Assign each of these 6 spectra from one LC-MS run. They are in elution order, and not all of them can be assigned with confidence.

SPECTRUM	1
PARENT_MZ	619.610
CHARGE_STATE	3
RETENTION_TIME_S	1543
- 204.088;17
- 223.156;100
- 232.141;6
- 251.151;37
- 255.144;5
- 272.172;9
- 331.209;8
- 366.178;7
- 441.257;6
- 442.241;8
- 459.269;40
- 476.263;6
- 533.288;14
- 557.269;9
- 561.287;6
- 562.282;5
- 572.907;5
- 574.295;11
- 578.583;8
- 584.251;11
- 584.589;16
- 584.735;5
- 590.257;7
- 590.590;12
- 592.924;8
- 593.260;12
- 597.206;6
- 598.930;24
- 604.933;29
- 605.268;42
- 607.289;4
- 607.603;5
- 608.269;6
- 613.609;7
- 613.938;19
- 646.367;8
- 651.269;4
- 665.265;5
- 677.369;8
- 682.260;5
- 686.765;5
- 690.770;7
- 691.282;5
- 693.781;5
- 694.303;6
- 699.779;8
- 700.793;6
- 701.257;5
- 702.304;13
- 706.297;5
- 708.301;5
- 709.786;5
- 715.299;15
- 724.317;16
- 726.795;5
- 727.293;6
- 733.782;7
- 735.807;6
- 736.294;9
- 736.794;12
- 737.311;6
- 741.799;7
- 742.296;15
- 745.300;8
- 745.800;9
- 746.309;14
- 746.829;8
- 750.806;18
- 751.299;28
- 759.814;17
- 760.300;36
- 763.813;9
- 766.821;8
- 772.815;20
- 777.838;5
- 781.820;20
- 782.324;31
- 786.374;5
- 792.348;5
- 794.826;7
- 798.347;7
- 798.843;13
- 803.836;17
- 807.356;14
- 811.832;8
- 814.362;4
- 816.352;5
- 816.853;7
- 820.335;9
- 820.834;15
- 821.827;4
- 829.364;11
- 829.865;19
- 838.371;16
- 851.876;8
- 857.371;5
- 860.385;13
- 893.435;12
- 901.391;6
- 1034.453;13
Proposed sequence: HIDTASIYNTEDQVGR plus a calcium ion in place of two protons (+37.947 Da), site not determined
ID confidence: low
Matched peaks: 223.156 (a2), 459.269 (y4), 251.151 (b2), 613.938 (precursor-NH3³⁺), 803.836 (y14²⁺), 860.385 (y15²⁺), 574.295 (y5), 763.813 (b13²⁺), 557.269 (y5-NH3), 331.209 (y3), 442.241 (y4-NH3), 699.779 (b12²⁺), 366.178 (b3), 690.770 (b12-H2O²⁺), 794.826 (y14-H2O²⁺), 613.609 (precursor-H2O³⁺), 232.141 (y2), 441.257 (y4-H2O), 607.289 (b6-H2O)

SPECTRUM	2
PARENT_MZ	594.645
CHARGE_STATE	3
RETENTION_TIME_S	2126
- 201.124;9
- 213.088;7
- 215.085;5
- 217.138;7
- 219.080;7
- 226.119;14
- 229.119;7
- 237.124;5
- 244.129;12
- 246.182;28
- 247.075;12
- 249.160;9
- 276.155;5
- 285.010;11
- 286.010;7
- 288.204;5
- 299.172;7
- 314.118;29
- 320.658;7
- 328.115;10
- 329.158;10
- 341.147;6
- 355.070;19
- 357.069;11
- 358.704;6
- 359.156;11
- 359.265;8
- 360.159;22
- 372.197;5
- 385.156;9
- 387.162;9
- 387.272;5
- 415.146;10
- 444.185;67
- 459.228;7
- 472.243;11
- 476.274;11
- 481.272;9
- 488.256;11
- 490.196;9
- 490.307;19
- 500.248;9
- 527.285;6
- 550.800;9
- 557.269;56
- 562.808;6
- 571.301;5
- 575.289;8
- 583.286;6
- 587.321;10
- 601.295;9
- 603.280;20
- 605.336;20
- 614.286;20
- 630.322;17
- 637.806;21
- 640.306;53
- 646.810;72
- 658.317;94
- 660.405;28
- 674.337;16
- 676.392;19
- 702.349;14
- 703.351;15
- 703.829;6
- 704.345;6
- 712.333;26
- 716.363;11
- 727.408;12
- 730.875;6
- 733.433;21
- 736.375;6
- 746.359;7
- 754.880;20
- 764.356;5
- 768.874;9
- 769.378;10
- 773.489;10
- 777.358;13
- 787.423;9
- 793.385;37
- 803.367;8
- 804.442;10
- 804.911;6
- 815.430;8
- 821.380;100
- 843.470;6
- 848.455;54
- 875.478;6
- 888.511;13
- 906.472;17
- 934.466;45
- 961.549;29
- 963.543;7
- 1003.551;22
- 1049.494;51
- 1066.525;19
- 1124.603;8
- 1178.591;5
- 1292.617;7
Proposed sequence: [Carbamidomethyl]-RDDLTYLDKDMLVK
ID confidence: very low
Competing matches: RD[Carbamidomethyl]DLTYLDKDMLVK, very low
Too few site-determining ions to place the modification firmly.
Matched peaks under the best match: 821.380 (b6), 658.317 (b5), 646.810 (b10²⁺), 444.185 (b3), 557.269 (b4), 848.455 (y7), 640.306 (b5-H2O), 1049.494 (b8), 934.466 (b7), 793.385 (a6), 961.549 (y8), 246.182 (y2), 712.333 (b11²⁺), 360.159 (internal DML), 733.433 (y6), 637.806 (b10-H2O²⁺), 605.336 (y5), 490.307 (y4), 630.322 (a5), 906.472 (a7), 244.129 (internal DK), 247.075 (internal DM), 359.156 (internal DKD), 488.256 (internal KDML), 472.243 (internal LDKD), 769.378 (b12²⁺ M+1), 587.321 (y5-H2O), 329.158 (b2), 490.196 (internal DKDM), 481.272 (y8²⁺), 201.124 (internal DL-CO), 768.874 (b12²⁺), 803.367 (b6-H2O), 1124.603 (y9), 359.265 (y3), 219.080 (internal DM-CO), 459.228 (b7-NH3²⁺), 1292.617 (b10), 320.658 (b5-H2O²⁺), 229.119 (internal DL), 358.704 (y6-NH3²⁺), 562.808 (y9²⁺)

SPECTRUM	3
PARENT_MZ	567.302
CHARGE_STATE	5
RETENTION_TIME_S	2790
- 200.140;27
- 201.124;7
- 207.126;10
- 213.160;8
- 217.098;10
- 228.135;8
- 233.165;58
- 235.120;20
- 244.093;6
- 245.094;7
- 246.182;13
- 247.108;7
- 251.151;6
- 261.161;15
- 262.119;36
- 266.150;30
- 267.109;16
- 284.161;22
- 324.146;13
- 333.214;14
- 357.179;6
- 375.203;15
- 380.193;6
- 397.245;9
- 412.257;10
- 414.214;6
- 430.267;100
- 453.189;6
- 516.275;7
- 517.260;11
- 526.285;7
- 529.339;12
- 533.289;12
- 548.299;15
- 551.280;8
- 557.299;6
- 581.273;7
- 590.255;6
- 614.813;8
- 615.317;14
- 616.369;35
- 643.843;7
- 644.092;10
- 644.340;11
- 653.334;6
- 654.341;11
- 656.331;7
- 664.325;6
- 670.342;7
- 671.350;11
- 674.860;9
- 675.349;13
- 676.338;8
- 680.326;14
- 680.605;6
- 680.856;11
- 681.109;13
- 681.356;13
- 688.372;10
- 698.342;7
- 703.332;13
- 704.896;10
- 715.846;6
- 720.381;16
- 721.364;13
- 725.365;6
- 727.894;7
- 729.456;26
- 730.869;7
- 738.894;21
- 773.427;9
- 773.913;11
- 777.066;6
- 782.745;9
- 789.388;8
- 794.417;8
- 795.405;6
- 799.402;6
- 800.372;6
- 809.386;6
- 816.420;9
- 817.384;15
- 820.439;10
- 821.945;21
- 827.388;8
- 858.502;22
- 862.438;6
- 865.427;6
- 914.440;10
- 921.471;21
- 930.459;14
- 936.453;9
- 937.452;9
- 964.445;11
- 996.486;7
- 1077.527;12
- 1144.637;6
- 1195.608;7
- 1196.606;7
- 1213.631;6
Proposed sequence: LFNLWHEHLPHYTTK[Carbamidomethyl]ELSVPSVK
ID confidence: low
Competing matches: LFNLWHEHLPH[Carbamidomethyl]YTTKELSVPSVK, very low
Too few site-determining ions to place the modification firmly.
Matched peaks under the best match: 430.267 (y4), 233.165 (a2), 616.369 (y6), 266.150 (internal SVP-H2O), 729.456 (y7), 858.502 (y8), 284.161 (internal SVP), 821.945 (y14²⁺), 720.381 (y18³⁺), 261.161 (b2), 375.203 (b3), 548.299 (y14³⁺), 333.214 (y3), 246.182 (y2), 1077.527 (b8), 529.339 (y5), 517.260 (internal TTK[Carbamidomethyl]E), 644.340 (b10²⁺), 412.257 (y4-H2O), 207.126 (y4-NH3²⁺), 704.896 (y12²⁺), 773.427 (y13²⁺), 397.245 (internal LSVP), 551.280 (internal YTTK[Carbamidomethyl]), 414.214 (internal NLW), 453.189 (internal WHE), 380.193 (internal EHL)

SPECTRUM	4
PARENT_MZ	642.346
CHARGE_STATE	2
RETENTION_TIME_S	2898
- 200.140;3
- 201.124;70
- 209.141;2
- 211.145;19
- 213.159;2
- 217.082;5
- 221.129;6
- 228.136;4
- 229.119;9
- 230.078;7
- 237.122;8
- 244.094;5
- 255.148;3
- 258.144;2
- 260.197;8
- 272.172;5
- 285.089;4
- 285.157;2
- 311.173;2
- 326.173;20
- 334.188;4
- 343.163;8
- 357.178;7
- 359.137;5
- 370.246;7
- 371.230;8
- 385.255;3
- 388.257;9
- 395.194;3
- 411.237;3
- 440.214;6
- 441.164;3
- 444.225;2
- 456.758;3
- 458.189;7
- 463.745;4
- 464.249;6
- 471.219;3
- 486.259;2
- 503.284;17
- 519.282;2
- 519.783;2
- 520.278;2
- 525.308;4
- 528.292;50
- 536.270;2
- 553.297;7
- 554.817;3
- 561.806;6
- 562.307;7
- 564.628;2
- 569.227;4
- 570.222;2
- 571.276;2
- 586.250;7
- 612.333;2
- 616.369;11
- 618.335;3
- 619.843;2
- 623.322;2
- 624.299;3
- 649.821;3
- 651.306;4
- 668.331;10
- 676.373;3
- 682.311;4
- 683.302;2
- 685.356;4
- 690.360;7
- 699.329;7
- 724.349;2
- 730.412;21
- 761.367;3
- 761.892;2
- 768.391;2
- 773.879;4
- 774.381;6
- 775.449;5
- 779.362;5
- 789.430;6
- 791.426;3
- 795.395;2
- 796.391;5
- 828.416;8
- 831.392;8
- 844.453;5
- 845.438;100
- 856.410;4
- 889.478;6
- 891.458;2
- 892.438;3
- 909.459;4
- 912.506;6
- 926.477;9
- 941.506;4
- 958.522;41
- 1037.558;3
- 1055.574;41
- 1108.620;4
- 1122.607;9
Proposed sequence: DLPIN[Deamidated]NLDQLK
ID confidence: high
Competing matches: DLPINN[Deamidated]LDQLK, very low
Too few site-determining ions to place the modification firmly.
Explained intensity: 67%; Protein's organism: Galleria mellonella
Matched peaks under the best match: 845.438 (y7), 201.124 (a2), 528.292 (y9²⁺), 958.522 (y8), 1055.574 (y9), 730.412 (y6), 326.173 (b3), 211.145 (internal LP), 503.284 (y4), 616.369 (y5), 668.331 (b6), 229.119 (b2), 388.257 (y3), 371.230 (y3-NH3), 260.197 (y2), 343.163 (internal IN[Deamidated]N), 828.416 (y7-NH3), 370.246 (y3-H2O), 458.189 (internal N[Deamidated]NLD), 553.297 (internal PIN[Deamidated]NL), 230.078 (internal N[Deamidated]N), 357.178 (internal LDQ), 440.214 (internal PIN[Deamidated]N), 244.094 (internal DQ), 228.136 (internal NL), 941.506 (y8-NH3), 651.306 (b6-NH3), 1037.558 (y9-H2O), 471.219 (internal NLDQ), 200.140 (internal NL-CO), 486.259 (y4-NH3), 519.783 (y9-NH3²⁺), 536.270 (b5-H2O), 519.282 (y9-H2O²⁺)

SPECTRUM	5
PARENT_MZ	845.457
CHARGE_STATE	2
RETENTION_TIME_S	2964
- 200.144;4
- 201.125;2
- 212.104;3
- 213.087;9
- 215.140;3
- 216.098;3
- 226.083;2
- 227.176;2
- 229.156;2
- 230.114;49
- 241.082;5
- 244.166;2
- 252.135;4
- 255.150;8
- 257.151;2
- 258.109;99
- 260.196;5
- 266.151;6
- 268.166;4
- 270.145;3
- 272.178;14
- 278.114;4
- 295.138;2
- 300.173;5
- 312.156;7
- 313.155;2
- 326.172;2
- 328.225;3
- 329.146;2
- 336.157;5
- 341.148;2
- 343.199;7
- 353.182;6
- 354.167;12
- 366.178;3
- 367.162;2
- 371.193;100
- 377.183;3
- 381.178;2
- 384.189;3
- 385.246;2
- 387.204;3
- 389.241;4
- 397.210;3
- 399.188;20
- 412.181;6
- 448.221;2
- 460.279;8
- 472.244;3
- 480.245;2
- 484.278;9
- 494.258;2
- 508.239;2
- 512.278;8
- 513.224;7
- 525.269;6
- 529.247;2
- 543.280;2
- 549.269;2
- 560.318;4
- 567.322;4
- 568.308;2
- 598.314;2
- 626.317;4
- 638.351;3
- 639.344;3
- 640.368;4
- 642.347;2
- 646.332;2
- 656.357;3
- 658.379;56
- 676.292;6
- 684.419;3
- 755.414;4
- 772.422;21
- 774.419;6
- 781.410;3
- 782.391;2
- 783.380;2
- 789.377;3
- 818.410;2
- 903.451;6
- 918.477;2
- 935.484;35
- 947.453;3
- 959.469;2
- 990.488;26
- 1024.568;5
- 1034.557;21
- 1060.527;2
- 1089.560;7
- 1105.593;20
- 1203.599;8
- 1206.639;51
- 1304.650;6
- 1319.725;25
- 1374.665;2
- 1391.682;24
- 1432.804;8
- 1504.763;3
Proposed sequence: NE[Methyl]LITAVYNPTAEIK
ID confidence: high
Explained intensity: 68%; Protein's organism: Galleria mellonella
Matched peaks: 371.193 (b3), 258.109 (b2), 658.379 (y6), 1206.639 (y11), 230.114 (a2), 935.484 (y8), 1319.725 (y12), 1034.557 (y9), 772.422 (y7), 399.188 (internal PTAE), 1105.593 (y10), 354.167 (b3-NH3), 484.278 (b4), 1432.804 (y13), 460.279 (y4), 343.199 (a3), 353.182 (b3-H2O), 260.196 (y2), 241.082 (b2-NH3), 278.114 (internal YN), 389.241 (y3), 640.368 (y6-H2O), 252.135 (internal PTA-H2O), 638.351 (b6-H2O), 270.145 (internal PTA), 384.189 (internal NPTA), 377.183 (internal VYN), 212.104 (internal NP), 328.225 (internal LIT), 656.357 (b6), 215.140 (internal IT), 227.176 (internal LI), 385.246 (internal ITAV), 229.156 (internal E[Methyl]L-CO), 257.151 (internal E[Methyl]L), 448.221 (internal AVYN)

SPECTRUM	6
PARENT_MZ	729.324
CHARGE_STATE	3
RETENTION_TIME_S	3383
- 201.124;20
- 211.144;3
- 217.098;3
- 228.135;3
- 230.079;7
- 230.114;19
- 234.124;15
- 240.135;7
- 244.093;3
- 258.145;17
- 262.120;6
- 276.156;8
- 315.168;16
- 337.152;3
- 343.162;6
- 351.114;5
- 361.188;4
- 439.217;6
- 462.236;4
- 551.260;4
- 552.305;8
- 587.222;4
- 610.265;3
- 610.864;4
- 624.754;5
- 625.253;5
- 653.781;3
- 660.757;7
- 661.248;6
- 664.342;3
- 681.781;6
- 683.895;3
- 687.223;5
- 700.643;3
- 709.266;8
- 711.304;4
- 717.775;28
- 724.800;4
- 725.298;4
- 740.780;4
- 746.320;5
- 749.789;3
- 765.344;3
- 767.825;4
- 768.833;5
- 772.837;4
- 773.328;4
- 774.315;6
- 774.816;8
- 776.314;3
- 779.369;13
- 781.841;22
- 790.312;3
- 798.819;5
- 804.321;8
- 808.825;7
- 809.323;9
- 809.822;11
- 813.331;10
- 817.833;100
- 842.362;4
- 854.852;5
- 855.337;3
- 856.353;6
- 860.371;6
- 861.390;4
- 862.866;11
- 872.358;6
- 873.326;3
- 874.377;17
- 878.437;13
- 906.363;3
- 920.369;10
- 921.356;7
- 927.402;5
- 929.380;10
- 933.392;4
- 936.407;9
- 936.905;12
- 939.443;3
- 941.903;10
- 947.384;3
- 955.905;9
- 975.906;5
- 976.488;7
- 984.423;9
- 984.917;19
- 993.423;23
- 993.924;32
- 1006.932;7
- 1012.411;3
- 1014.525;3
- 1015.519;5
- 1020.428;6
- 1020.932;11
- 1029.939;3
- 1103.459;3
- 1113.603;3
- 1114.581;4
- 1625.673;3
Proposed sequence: none found

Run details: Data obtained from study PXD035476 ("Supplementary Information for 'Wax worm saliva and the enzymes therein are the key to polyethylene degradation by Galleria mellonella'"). The specimen is from Galleria mellonella. The peptides result from digestion with trypsin. Mass spectrometer: Q Exactive HF.